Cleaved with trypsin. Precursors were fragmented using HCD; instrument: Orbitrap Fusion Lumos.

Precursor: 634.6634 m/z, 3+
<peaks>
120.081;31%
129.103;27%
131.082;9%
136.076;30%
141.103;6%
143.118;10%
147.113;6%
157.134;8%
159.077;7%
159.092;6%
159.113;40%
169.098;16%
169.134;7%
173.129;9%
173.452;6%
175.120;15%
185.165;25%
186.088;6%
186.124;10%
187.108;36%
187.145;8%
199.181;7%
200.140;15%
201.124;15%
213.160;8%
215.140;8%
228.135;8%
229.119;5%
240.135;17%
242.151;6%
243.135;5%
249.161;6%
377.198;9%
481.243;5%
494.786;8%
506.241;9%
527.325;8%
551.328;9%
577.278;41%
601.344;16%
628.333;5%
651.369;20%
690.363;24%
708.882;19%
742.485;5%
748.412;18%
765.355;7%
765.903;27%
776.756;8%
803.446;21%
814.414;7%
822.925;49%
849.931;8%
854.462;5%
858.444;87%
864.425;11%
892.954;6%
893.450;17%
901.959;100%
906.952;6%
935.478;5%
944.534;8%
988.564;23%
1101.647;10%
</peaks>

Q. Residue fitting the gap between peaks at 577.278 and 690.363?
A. The distance between the peaks is 113.085, which fits the residue mass of leucine or isoleucine (L/I), 113.084.

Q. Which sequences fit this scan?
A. VSANNDAEIGKLIAEAMR
Confidence: 99%

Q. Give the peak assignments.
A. y1 = 175.12, y3 = 377.20, y4 = 506.24, y5 = 577.28, y6 = 690.36, y7 = 803.45, y9 = 988.56, y9²⁺ = 494.79, y10 = 1101.65, y10²⁺ = 551.33, y12²⁺ = 651.37, y13²⁺ = 708.88, y14²⁺ = 765.90, y15²⁺ = 822.93, y16²⁺ = 858.44, y17²⁺ = 901.96, b2 = 187.11, y15-NH3²⁺ = 814.41, y16-NH3²⁺ = 849.93, y17-H2O²⁺ = 892.95, y17-NH3²⁺ = 893.45, b2-H2O = 169.10, b3-H2O = 240.14, a2 = 159.11, int(SA-CO) = 131.08, int(SA) = 159.08, int(AN) = 186.09, int(GK) = 186.12, int(EI-CO) = 215.14, int(EI) = 243.14

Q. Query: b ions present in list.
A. b2.

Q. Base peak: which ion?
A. You are looking at y17²⁺ at m/z 901.959, which corresponds to the last 17 residues (SANNDAEIGKLIAEAMR), charge 2+.